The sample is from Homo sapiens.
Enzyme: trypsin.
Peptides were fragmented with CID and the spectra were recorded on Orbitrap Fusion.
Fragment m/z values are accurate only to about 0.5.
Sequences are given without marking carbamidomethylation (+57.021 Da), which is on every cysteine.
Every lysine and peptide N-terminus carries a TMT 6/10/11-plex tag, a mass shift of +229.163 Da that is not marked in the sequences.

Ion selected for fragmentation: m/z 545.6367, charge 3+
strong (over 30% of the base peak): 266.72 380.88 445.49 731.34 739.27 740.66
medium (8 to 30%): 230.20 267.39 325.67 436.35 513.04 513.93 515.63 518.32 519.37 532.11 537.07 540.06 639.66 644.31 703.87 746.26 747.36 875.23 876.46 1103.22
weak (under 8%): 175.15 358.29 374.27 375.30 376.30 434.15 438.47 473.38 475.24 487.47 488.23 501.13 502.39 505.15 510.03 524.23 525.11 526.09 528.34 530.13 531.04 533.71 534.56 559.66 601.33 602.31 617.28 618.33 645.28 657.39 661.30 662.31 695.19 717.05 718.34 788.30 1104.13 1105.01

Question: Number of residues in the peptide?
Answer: Length: 9 residues.

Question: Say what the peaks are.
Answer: 175.15 = y1 +R, 532.11 = y2 +K, 266.72 = y2(2+), 661.30 = y3 +E, 380.88 = y4(2+) +V, 445.49 = y5(2+) +E, 639.66 = y8(2+) +CVE, 518.32 = b2 +QC, 617.28 = b3 +V, 746.26 = b4 +E, 875.23 = b5 +E, 1103.22 = b7 +VE, 731.34 = b8(2+) +K, 644.31 = y3-NH3, 436.35 = y5-H2O(2+), 645.28 = y3-NH3 13C, 747.36 = b4 13C, 1104.13 = b7 13C

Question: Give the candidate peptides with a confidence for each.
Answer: QCVEEVEKR
Match probability: 0.99

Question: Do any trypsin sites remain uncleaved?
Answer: n = 1; after K8.

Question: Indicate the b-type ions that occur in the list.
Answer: b2, b3, b4, b5, b7 and b8.

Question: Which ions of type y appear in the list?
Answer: y1, y2, y3, y4, y5 and y8.